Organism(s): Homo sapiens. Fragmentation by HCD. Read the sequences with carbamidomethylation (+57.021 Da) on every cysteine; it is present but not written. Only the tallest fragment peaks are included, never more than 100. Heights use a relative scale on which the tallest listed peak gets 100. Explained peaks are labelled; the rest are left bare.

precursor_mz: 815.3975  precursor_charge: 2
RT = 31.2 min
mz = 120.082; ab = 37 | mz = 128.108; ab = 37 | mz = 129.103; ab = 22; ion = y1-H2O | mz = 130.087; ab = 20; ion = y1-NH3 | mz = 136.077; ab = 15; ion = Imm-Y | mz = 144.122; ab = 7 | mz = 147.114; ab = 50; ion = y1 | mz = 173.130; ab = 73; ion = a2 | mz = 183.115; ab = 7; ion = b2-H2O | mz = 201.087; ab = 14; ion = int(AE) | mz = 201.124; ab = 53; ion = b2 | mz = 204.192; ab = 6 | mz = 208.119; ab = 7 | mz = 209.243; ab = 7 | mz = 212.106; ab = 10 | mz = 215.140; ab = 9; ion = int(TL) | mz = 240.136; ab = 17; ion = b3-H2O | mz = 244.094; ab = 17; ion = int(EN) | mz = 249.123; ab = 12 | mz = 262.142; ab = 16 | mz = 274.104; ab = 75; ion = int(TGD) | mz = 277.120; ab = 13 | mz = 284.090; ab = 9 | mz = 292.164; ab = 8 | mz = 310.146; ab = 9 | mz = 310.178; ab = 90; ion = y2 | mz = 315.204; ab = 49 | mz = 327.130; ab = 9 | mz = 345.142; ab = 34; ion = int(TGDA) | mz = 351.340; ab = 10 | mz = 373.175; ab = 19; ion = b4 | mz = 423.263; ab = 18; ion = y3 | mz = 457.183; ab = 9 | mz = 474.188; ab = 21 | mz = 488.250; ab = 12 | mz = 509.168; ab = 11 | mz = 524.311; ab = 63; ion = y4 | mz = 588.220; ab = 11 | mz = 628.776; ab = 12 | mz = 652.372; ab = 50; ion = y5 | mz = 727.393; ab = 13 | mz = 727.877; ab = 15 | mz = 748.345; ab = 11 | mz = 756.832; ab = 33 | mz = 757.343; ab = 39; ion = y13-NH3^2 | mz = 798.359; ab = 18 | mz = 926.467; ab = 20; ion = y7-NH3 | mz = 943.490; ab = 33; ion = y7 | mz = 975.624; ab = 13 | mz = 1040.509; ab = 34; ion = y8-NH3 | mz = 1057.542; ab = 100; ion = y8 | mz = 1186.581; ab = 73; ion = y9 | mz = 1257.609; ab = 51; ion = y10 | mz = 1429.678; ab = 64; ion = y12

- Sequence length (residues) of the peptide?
  Number of residues: 14.

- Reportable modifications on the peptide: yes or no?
  Modifications to report: none.

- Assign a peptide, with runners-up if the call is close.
  VTGDAENQYQTLYK (almost certain)

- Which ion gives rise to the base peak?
  m/z 1057.542 is assigned as y8, that is, the last 8 residues (NQYQTLYK), charge 1+.

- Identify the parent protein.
  Receptor tyrosine-protein kinase erbB-3 (ERBB3, P21860), residues 38 to 51.

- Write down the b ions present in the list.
  b2 and b4.